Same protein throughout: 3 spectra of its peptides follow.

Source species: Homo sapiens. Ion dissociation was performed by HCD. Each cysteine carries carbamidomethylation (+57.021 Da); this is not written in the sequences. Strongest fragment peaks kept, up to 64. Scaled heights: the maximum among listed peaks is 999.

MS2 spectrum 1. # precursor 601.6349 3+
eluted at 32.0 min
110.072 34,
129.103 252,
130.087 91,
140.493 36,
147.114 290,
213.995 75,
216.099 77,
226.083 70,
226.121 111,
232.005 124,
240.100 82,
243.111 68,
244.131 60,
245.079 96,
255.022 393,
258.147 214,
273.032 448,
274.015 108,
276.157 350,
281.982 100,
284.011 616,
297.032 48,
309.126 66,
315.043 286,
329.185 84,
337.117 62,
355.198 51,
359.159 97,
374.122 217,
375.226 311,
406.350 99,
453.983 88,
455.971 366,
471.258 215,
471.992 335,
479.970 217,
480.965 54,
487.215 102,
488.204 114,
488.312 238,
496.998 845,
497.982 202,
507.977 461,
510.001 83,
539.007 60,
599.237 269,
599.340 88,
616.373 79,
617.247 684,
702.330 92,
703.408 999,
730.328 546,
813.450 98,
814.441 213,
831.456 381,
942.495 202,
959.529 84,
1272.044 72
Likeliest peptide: DKDEEINQQSQLVEK
Confidence: 99%
Peak identities: 129.10: y1-H2O, 130.09: y1-NH3, 147.11: y1, 216.10: internal QS, 226.12: b2-H2O, 243.11: internal NQ, 244.13: b2, 245.08: internal DE, 258.15: y2-H2O, 276.16: y2, 309.13: b5^2, 329.19: internal SQL, 359.16: b3, 374.12: internal DEE, 375.23: y3, 471.26: y8-H2O^2, 488.20: b4, 488.31: y4, 599.24: b5-H2O, 599.34: y5-NH3, 616.37: y5, 617.25: b5, 703.41: y6, 730.33: b6, 813.45: y7-H2O, 814.44: y7-NH3, 831.46: y7, 942.50: y8-NH3, 959.53: y8

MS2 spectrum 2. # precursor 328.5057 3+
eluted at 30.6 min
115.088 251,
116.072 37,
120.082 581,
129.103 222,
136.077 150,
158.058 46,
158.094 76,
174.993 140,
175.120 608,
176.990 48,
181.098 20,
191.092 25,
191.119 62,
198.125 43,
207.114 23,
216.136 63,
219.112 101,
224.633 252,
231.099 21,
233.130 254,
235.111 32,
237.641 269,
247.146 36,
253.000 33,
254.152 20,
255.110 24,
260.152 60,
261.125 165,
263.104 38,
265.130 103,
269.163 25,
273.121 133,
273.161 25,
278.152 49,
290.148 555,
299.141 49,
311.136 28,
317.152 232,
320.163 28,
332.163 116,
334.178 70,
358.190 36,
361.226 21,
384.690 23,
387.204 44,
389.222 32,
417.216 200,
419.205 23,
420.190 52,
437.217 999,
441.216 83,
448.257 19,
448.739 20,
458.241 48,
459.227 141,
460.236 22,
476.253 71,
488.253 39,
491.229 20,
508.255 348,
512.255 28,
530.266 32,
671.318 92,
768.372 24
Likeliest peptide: SKPYAFDR
Confidence: 99%
Peak identities: 120.08: immonium F, 136.08: immonium Y, 158.09: y1-NH3, 175.12: y1, 198.13: b2-H2O, 207.11: internal YA-CO, 216.14: b2, 219.11: y3^2, 233.13: internal PY-CO, 235.11: internal YA, 261.13: internal PY, 263.10: internal FD, 273.12: y2-NH3, 290.15: y2, 332.16: internal PYA, 384.69: y6^2, 389.22: internal KPY, 419.21: y3-H2O, 420.19: y3-NH3, 437.22: y3, 448.26: a4, 448.74: y7^2, 458.24: b4-H2O, 459.23: b4-NH3, 476.25: b4, 491.23: y4-NH3, 508.26: y4, 530.27: b5-NH3, 671.32: y5, 768.37: y6

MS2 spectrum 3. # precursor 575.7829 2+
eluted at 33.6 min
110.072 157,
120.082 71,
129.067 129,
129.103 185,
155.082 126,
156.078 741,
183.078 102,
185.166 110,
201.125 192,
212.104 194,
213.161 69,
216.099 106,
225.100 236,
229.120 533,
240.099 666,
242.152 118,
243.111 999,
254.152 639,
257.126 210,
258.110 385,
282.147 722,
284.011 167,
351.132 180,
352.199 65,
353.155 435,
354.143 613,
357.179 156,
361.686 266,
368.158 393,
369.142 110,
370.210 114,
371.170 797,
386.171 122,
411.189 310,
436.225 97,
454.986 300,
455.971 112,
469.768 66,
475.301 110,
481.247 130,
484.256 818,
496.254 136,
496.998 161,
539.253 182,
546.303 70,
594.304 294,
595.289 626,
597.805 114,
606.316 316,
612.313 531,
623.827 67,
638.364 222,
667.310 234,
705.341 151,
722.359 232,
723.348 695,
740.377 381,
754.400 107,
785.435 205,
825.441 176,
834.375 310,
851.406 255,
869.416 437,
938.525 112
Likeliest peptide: (pyro)-QAVEQQIQSH
Confidence: 99%
Peak identities: 110.07: immonium H, 155.08: a2, 156.08: y1, 183.08: b2, 201.13: internal VE-CO, 216.10: internal QS, 225.10: y2-H2O, 229.12: internal VE, 240.10: internal EQ-H2O, 242.15: internal QI, 243.11: y2, 254.15: a3, 257.13: internal QQ, 258.11: internal EQ, 282.15: b3, 353.16: y3-H2O, 354.14: y3-NH3, 357.18: internal VEQ, 361.69: y6-H2O^2, 368.16: internal EQQ-H2O, 370.21: internal QQI, 371.17: y3, 386.17: internal EQQ, 411.19: b4, 484.26: y4, 539.25: b5, 594.30: y5-H2O, 595.29: y5-NH3, 612.31: y5, 667.31: b6, 722.36: y6-H2O, 723.35: y6-NH3, 740.38: y6, 851.41: y7-H2O, 869.42: y7

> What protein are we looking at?
Kinesin-1 heavy chain (KIF5B, P33176).

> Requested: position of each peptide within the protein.
SKPYAFDR (43-50), DKDEEINQQSQLVEK (434-448), QAVEQQIQSH (699-708).

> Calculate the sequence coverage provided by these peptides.
33 of 963 residues; coverage 3%.